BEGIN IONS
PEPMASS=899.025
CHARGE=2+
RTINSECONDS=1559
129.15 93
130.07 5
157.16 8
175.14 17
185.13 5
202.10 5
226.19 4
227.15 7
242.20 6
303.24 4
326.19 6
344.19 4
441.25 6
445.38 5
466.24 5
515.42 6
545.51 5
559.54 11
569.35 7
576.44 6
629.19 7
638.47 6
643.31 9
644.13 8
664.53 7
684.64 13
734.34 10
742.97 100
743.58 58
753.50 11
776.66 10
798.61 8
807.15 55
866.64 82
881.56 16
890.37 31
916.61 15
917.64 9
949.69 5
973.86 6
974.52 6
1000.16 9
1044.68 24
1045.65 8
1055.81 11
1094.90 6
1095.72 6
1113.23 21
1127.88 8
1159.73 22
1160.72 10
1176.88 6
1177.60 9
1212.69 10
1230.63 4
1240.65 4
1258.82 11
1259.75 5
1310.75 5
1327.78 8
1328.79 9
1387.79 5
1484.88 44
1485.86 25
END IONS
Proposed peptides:
1. ALKPEVDKLNIMAAKR - 99%
Calculated mass: 1796.0342 Da; Bonds covered: 11 of 15; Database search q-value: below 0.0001; Source protein: Catenin alpha-1 (Ctnna1, P26231); Location: 179-194
Labelled peaks: 175.14 = y1, 303.24 = y2, 445.38 = y4, 576.44 = y5, 916.61 = y8, 1044.68 = y9, 1159.73 = y10, 1258.82 = y11, 1387.79 = y12, 1484.88 = y13, 742.97 = y13 2+, 807.15 = y14 2+, 185.13 = b2, 638.47 = b6, 753.50 = b7, 881.56 = b8, 890.37 = parent-H2O 2+, 917.64 = y8 isotope, 1045.65 = y9 isotope, 1160.72 = y10 isotope, 1259.75 = y11 isotope, 1485.86 = y13 isotope

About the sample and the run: Sample from Mus musculus. The sample: strain: TX1072 female embryonic stem cell line or derived clone; material: embryonic stem cell nuclear extract; extract: anti-FLAG immunoprecipitation, on-bead digest. Digestion was done with trypsin. Mass spectrometer Orbitrap Fusion, fragmentation HCD. Fragment tolerance: 0.5 m/z.